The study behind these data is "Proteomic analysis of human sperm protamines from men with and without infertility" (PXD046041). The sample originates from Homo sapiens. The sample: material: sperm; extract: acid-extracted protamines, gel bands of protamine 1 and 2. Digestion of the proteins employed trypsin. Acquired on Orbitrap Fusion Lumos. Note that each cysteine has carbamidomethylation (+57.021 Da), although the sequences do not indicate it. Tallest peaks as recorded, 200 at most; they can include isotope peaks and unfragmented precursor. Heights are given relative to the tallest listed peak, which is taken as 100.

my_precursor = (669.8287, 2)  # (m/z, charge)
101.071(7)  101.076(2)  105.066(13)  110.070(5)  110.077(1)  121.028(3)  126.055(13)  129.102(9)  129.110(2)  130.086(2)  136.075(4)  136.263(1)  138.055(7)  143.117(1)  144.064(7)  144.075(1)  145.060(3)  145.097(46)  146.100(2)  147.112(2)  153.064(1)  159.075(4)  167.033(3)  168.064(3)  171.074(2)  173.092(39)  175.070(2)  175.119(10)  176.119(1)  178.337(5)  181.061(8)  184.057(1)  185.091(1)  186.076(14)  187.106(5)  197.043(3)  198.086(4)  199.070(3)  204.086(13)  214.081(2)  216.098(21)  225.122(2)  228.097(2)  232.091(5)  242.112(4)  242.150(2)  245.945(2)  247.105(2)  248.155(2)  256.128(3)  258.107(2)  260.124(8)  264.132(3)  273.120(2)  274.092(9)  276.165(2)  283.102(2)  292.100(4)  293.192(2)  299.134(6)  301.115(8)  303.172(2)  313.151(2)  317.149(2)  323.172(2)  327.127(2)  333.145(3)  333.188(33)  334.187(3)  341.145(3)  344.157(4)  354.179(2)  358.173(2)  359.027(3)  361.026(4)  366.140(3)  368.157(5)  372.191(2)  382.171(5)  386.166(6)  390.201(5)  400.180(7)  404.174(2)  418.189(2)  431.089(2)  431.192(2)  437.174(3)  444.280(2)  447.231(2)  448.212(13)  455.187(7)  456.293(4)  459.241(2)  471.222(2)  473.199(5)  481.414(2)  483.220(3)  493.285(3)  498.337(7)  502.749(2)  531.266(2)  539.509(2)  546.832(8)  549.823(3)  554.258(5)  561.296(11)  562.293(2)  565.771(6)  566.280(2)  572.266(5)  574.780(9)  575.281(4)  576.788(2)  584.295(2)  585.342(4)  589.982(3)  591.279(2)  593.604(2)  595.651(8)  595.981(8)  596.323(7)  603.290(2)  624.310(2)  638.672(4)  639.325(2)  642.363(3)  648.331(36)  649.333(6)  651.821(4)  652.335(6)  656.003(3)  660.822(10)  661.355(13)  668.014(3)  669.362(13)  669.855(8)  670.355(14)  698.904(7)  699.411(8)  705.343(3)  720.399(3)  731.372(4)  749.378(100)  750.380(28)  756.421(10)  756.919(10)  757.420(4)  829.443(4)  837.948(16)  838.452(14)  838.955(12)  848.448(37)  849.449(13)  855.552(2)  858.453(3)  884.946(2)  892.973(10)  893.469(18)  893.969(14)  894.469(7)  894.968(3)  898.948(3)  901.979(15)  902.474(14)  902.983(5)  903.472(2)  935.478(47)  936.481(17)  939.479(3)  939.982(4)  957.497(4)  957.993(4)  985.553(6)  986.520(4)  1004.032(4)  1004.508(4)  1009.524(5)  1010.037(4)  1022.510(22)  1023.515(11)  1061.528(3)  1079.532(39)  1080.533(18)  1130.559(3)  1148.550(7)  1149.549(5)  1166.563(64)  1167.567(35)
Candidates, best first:
1. TASGSSVTSLDGTR	very strong
Modifications: none; Formula: C52H91N17O24; Theoretical neutral mass: 1337.6423 Da; Mass error: +0.4 ppm; Intensity explained: 54%; Cleavages seen: 12 of 13; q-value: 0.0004; From protein: Protein NDRG1 (NDRG1, Q92597); Observed mass: 1337.643 Da
Peak annotations:
749.378,y7+
1166.563,y12+
935.478,y9+
145.097,a2+
1079.532,y11+
173.092,b2+
848.448,y8+
648.331,y6+
1167.567,y12+ iso1
333.188,y3+
750.380,y7+ iso1
1022.510,y10+
216.098,int(ASG)
1080.533,y11+ iso1
936.481,y9+ iso1
849.449,y8+ iso1
448.212,y4+
561.296,y5+
1023.515,y10+ iso1
175.119,y1+
660.822,parent-H2O++
574.780,y12-H2O++
260.124,b3+
1148.550,y12-H2O+
299.134,b4-H2O+
649.333,y6+ iso1
386.166,b5-H2O+
473.199,b6-H2O+
1149.549,y12-H2O+ iso1
232.091,int(SGS)
572.266,b7-H2O+
187.106,int(SV)
1004.508,y10-H2O+
159.075,int(AS)
198.086,int(ASG-H2O)
242.112,b3-H2O+
575.281,y12-H2O++ iso1
731.372,y7-H2O+
1061.528,y11-H2O+
145.060,int(SG)
175.070,int(SS)
214.081,int(SGS-H2O)
146.100,a2+ iso1
531.266,y11-H2O++
317.149,b4+
431.192,y4-NH3+
502.749,y10-H2O++
276.165,y2+
404.174,b5+
459.241,y9-H2O++